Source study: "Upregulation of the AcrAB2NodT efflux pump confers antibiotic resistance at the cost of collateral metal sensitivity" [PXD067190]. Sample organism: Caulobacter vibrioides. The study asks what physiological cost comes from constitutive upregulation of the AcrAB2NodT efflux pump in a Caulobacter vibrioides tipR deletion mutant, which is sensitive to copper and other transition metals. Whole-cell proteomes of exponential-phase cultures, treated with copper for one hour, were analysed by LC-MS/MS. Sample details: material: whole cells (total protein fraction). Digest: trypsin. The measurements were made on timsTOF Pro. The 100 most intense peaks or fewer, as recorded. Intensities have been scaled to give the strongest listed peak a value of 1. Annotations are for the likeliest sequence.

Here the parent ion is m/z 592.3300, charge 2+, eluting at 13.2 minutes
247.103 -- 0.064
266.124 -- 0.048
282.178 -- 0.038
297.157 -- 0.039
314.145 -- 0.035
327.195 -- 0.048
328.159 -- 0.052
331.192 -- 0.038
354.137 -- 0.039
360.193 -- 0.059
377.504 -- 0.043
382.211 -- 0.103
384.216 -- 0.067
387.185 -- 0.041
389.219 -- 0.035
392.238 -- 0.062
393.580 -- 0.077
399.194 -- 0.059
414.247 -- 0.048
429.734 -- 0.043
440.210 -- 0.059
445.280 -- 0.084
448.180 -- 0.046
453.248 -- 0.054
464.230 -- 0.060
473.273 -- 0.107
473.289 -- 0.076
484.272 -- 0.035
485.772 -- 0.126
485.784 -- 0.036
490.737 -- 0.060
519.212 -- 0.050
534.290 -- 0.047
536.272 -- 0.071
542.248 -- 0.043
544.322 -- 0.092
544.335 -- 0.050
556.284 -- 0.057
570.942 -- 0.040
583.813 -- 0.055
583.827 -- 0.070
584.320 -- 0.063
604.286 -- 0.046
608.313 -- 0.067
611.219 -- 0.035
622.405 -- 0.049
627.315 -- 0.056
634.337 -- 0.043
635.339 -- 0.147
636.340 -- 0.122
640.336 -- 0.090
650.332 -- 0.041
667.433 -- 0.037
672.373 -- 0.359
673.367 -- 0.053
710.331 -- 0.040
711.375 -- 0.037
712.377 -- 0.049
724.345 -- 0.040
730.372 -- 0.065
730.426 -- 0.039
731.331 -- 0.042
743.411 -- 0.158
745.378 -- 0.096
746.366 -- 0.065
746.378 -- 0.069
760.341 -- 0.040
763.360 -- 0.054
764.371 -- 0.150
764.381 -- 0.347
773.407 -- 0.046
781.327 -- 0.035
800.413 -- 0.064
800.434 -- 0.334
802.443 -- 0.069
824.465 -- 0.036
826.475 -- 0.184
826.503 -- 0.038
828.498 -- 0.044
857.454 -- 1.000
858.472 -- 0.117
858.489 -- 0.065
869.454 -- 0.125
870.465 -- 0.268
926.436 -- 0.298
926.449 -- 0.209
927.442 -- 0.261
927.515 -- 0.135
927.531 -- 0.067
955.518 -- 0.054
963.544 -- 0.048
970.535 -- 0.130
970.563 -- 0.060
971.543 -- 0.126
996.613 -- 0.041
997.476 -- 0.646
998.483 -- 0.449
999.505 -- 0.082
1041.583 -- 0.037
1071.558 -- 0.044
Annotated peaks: y10 at 857.454, y7 at 672.373, y9 at 800.434, y8 at 743.411, y11 at 970.535, y11(2+) at 485.772, y11+i at 971.543, y6 at 544.322, b8 at 640.336, y5 at 473.289, b5 at 384.216, precursor-NH3(2+)+i at 584.320, y4 at 360.193, precursor-NH3(2+) at 583.813, internal-GAQA at 328.159, b4 at 327.195, b9 at 711.375, y12 at 1041.583, b10 at 824.465, internal-GGAQ at 314.145
Putative peptide: AAAIGGAQALGAGR
Confidence: 50%
Not ruled out: AAALGGAQALGAGR - 50%
Leucine and isoleucine cannot be told apart here.
Observed mass: 1182.645 Da